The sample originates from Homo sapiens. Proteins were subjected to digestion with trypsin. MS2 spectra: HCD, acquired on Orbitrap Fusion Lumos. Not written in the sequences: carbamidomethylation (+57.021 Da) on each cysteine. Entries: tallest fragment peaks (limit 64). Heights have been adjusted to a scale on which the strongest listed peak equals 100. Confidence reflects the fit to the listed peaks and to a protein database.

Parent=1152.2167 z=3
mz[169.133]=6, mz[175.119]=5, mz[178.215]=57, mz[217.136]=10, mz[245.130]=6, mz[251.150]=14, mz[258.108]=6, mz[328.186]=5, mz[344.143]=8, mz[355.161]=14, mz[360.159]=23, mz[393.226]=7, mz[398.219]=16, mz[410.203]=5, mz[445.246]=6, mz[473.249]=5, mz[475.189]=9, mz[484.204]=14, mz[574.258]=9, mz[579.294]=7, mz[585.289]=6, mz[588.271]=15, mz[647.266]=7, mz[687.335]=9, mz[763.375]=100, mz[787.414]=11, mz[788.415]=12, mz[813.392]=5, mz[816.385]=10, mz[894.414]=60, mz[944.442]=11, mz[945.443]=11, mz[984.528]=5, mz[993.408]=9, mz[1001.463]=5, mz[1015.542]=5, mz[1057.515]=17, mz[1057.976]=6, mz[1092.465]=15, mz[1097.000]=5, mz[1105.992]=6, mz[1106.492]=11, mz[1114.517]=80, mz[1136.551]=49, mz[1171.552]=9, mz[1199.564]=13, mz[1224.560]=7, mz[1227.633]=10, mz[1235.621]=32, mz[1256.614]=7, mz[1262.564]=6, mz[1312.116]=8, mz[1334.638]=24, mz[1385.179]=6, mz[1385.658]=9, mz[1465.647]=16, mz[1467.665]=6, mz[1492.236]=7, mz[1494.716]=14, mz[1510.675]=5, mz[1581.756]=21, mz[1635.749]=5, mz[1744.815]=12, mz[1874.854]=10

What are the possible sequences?
- LMDLDVEQLGIPEQEYSCVVK(+114.04)MPSGEFAR - very high

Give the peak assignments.
y1	175.12
y3	393.23
y5	579.29
y7	763.38
y8	894.41
y9	1136.55
y10	1235.62
y12	1494.72
y14	1744.82
y16++	1001.46
y18++	1114.52
y20++	1199.56
b2	245.13
b3	360.16
b4	473.25
b5	588.27
b6	687.34
b7	816.39
b8	944.44
b9	1057.52
b11	1227.63
y18-NH3++	1105.99
a2	217.14
a4	445.25
EQ internal	258.11
LDV internal	328.19
DLD internal	344.14
PEQ internal	355.16
MDLD internal	475.19
PEQE internal	484.20
PEQEY internal	647.27
b8 isotope	945.44
y18-NH3++ isotope	1106.49